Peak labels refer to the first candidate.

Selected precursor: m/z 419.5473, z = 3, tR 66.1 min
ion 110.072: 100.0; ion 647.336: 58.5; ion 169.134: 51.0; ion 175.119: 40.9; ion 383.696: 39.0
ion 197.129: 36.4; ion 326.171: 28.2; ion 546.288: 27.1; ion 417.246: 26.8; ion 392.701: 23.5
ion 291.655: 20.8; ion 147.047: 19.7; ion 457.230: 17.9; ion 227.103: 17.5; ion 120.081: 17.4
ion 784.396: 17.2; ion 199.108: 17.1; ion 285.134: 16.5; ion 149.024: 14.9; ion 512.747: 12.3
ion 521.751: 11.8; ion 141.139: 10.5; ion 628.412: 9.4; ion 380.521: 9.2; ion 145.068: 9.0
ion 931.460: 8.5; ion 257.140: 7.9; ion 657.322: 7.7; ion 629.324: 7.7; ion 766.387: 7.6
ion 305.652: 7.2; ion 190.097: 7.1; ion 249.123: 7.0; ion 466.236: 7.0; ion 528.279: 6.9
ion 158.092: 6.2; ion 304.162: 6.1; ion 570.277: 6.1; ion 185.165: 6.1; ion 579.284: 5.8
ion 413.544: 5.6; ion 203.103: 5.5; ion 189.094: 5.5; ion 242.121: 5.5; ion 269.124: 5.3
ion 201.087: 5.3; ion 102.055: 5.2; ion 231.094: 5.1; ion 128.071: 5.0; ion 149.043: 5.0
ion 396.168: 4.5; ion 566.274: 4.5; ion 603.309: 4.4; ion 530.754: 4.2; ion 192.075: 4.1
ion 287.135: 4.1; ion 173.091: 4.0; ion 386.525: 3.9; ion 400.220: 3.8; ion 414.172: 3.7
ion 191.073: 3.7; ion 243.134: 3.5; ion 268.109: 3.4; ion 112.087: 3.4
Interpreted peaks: y1+ (175.12); y2+ (304.16); y3+ (417.25); y4+ (546.29); y5+ (647.34); y6+ (784.40); y6++ (392.70); y7+ (931.46); y7++ (466.24); y8++ (530.75); y9++ (566.27); b2+ (197.13); b3+ (326.17); b5++ (305.65); y1-NH3+ (158.09); y2-NH3+ (287.14); y3-NH3+ (400.22); y4-H2O+ (528.28); y5-H2O+ (629.32); y6-H2O+ (766.39); y6-H2O++ (383.70); y7-H2O++ (457.23); y8-H2O++ (521.75); a2+ (169.13); p-H2O+++ (413.54); AE-CO internal (173.09); AE internal (201.09); EL internal (243.13); FH-CO internal (257.14); FH internal (285.13); immonium E (102.06); immonium H (110.07); immonium R-NH3 (112.09); immonium F (120.08)
Putative peptide: (+26.02)-VAEFHTELER (probable)
Modified residues: an acetaldehyde adduct on the N-terminus
Monoisotopic mass: 1255.6197 Da
Precursor error: +0.3 ppm
Share of listed intensity explained: 72%
Cleavages seen: 9 of 9
Taxon: Homo sapiens
Neutral mass: 1255.620 Da

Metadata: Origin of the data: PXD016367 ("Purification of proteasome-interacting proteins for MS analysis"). Organism(s): Homo sapiens. Sample details: strain: HCT116; material: cells; genotype: PSMD6-EGFP-3xFLAG knock-in (homozygous); treatment: formaldehyde cross-linking 0.2%; extract: anti-FLAG pull-down, FLAG peptide elution. Enzyme used for proteolysis: trypsin. Data were collected with HCD fragmentation on Q Exactive.